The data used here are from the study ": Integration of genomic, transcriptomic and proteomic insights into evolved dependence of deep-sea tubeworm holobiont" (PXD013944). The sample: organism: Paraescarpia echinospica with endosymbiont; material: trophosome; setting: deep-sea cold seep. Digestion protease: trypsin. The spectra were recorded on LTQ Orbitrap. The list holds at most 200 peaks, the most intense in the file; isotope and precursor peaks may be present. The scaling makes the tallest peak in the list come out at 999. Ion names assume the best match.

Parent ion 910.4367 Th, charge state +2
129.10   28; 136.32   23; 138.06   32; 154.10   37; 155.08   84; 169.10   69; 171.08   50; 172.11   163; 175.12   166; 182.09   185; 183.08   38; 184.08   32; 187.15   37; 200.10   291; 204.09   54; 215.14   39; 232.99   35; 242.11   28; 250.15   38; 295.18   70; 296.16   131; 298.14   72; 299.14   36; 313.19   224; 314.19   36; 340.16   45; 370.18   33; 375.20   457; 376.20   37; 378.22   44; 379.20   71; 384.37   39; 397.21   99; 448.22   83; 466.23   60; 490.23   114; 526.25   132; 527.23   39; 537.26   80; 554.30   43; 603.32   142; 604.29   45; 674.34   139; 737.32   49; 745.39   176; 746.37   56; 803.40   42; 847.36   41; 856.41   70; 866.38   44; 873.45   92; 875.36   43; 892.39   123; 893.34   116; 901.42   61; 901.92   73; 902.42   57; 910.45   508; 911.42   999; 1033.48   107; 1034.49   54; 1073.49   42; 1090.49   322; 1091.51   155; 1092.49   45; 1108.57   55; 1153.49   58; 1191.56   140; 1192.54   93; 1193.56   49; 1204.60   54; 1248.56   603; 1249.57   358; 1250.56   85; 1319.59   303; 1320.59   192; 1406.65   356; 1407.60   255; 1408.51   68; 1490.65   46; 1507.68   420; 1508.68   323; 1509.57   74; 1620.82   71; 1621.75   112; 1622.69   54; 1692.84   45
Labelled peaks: y1 +R (175.12) | y3 +AE (375.20) | y4 +D (490.23) | y5 +L (603.32) | y6 +A (674.34) | y7 +A (745.39) | y8 +Q (873.45) | y9 +C[Carbamidomethyl] (1033.48) | y10 +G (1090.49) | y11 +T (1191.56) | y12 +G (1248.56) | y13 +A (1319.59) | y14 +S (1406.65) | y15 +T (1507.68) | b2 +QA (200.10) | b3 +I (313.19) | y8-NH3 (856.41) | y10-NH3 (1073.49) | y15-NH3 (1490.65) | b2-H2O (182.09) | b2-NH3 (183.08) | b3-H2O (295.18) | b3-NH3 (296.16) | b4-NH3 (397.21) | b6-H2O (554.30) | a2 (172.11) | precursor-H2O²⁺ (901.42) | precursor-NH3²⁺ (901.92) | b3 iso1 (314.19) | y3 iso1 (376.20) | precursor-NH3²⁺ iso1 (902.42) | y9 iso1 (1034.49) | y12 iso1 (1249.57) | y12 iso2 (1250.56) | y13 iso1 (1320.59) | y15 iso1 (1508.68)
Peptide matches: {"QAITSAGTGC[Carbamidomethyl]QAALDAER": "99%"}
Mods: carbamidomethylation on C10 | Formula: C72H122N24O29S | Mass error: +3.2 ppm | Share of listed intensity explained: 58% | Observed mass: 1818.859 Da | Residues the ladder does not order: Q1-A2, A16-E17